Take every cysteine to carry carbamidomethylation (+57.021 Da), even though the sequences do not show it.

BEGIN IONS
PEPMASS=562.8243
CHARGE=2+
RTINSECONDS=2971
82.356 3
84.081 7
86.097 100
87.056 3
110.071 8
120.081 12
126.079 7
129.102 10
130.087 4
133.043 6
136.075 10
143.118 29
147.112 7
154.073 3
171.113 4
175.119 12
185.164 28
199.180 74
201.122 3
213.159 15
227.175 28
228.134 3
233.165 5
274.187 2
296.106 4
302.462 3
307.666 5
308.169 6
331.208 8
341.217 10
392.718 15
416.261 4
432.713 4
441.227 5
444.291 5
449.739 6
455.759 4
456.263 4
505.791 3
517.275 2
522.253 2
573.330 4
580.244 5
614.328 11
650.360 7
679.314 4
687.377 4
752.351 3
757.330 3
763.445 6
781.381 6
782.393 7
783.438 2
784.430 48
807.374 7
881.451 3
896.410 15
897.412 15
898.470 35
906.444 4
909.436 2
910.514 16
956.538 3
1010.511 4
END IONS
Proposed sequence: LINPNEIGVR, probability 99%
PTMs: none
From protein: AAA+ ATPase domain-containing protein (A0A7M7G7F1)
Protein positions: 282-291
Observed mass: 1123.634 Da
Order not shown by the fragments: none
Peak annotations: 86.097 -> immonium L/I, 87.056 -> immonium N, 143.118 -> int IG-CO, 171.113 -> int IG, 175.119 -> y1, 199.180 -> a2, 227.175 -> b2, 228.134 -> int IN, 274.187 -> y2, 331.208 -> y3, 341.217 -> b3, 392.718 -> y7 2+, 441.227 -> y8-NH3 2+, 444.291 -> y4, 449.739 -> y8 2+, 573.330 -> y5, 687.377 -> y6, 784.430 -> y7, 881.451 -> y8-NH3, 898.470 -> y8

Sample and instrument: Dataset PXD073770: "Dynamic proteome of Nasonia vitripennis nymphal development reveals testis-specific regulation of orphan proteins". Source organism: Nasonia vitripennis. Proteins were cut into peptides with trypsin. Analysis was carried out on Q Exactive HF.